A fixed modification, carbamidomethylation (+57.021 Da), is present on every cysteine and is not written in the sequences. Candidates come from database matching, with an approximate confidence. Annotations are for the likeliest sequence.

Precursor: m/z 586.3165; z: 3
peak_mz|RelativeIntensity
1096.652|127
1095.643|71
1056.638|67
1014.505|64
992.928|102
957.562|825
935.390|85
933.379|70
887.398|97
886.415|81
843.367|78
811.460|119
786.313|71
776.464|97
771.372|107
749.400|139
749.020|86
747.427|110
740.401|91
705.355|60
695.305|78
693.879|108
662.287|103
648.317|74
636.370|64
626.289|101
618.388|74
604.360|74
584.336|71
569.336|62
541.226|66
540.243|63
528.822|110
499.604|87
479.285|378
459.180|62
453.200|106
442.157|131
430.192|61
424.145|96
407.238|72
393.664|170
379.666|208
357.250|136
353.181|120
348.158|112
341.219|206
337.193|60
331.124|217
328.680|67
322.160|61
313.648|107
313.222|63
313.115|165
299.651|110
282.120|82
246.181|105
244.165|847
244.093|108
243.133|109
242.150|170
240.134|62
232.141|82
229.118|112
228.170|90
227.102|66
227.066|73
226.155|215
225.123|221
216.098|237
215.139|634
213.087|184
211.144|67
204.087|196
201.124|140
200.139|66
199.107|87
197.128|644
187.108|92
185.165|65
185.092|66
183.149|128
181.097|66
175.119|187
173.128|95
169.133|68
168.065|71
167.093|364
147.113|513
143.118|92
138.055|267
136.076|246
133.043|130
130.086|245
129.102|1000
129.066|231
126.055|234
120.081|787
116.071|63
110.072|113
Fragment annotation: y1 = 147.11; y5 = 618.39; y6 = 747.43; y8 = 957.56; y8++ = 479.29; y9 = 1056.64; y9++ = 528.82; y11++ = 636.37; y12++ = 693.88; b2 = 243.13; y1-H2O = 129.10; y1-NH3 = 130.09; y10-NH3++ = 584.34; y13-NH3++ = 749.40; b2-H2O = 225.12; b3-H2O = 353.18; a2 = 215.14; int. QDS-H2O = 313.12; int. QDS = 331.12; int. DSQV = 430.19
Proposed peptide: EIQDSQVPLEKETLK
Assignment confidence: secure, 99%
Other candidates: nothing close
Modified residues: none
Elemental formula: C76H129N19O28
Share of listed intensity explained: 32%
Cleavages seen: 8 of 14
Taxon: Homo sapiens
Residues whose order the peaks leave open: E1-I2, S5-Q6, P8-L9, K11-L14

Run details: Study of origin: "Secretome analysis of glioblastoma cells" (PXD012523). The biological source of the sample is Homo sapiens. Experimental condition: strain: LN308 glioblastoma cell line; material: conditioned medium (secretome); medium: serum-free DMEM; extract: ethanol-precipitated proteins, tryptic digest. Proteolysis: trypsin. The mass spectrometer used was Q Exactive, with HCD as the fragmentation method.